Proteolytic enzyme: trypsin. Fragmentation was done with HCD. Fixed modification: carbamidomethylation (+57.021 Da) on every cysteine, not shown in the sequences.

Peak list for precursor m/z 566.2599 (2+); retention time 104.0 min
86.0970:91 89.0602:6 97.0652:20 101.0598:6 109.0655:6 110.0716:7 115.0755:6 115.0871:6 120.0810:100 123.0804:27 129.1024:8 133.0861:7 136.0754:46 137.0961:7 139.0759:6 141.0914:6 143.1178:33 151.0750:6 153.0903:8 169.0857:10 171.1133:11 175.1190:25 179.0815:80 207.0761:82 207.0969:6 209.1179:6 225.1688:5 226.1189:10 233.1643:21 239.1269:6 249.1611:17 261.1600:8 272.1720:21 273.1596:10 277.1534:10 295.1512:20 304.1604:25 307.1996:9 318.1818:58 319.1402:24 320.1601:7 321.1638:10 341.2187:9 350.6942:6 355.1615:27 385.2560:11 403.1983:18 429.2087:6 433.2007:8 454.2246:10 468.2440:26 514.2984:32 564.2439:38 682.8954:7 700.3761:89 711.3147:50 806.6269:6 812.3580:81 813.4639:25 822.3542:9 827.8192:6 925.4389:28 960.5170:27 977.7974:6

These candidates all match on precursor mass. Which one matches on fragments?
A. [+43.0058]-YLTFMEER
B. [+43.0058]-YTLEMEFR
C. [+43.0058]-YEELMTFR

Answer: A ([+43.0058]-YLTFMEER). How many b and y ions match? 9 for A, 4 for B and 3 for C.

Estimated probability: 0.99
Identified fragments: 86.0970 (imm. L/I); 120.0810 (imm. F); 136.0754 (imm. Y); 175.1190 (y1); 179.0815 (a1); 207.0761 (b1); 304.1604 (y2); 320.1601 (b2); 403.1983 (b3-H2O); 433.2007 (y3); 454.2246 (y7-H2O 2+); 564.2439 (y4); 711.3147 (y5); 812.3580 (y6); 925.4389 (y7)